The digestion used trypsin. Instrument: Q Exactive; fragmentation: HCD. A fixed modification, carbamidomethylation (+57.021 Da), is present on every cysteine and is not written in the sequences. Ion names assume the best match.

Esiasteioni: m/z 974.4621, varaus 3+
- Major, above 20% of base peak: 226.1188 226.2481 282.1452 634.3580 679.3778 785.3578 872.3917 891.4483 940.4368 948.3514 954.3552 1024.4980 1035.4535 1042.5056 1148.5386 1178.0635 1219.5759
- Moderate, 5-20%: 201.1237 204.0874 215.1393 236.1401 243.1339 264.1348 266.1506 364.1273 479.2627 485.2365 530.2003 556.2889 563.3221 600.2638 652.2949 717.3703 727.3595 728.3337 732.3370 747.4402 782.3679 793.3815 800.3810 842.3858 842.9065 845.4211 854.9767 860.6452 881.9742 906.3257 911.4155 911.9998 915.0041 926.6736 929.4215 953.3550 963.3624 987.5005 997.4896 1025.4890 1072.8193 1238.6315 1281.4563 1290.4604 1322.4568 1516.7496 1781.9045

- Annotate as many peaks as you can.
  556.2889: y4
728.3337: y6 +GD
785.3578: y7 +G
872.3917: y8 +S
1035.4535: y9 +Y
1148.5386: y10 +L
1219.5759: y11 +A
1516.7496: y14 +PSL
940.4368: y17²⁺ +PVS[Phospho]
243.1339: b2 +IE
727.3595: b7
842.3858: b8 +D
929.4215: b9 +S
1042.5056: b10 +L
1238.6315: b12 +PV
793.3815: y15-H3PO4²⁺
891.4483: y17-H3PO4²⁺
911.4155: b9-H2O
1024.4980: b10-H2O
1025.4890: b10-NH3
215.1393: a2
201.1237: internal SL
364.1273: internal PVS[Phospho]
485.2365: internal PSSNV
600.2638: internal PSSNVD

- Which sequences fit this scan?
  {"IEPSSNVDSLPVS[Phospho]PSLALYSGGDYFAR": "98%"}

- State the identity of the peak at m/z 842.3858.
  m/z 842.3858 is due to b8, that is, the first 8 residues (IEPSSNVD), charge 1+.

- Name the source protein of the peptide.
  (thale cress) hypothetical protein (AT9943_LOCUS7267, A0A7G2EBR4), residues 106 to 132 (not unique: other genes encoding it, 4).

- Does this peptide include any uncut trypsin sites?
  It has none.

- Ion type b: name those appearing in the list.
  b2, b7, b8, b9, b10 and b12.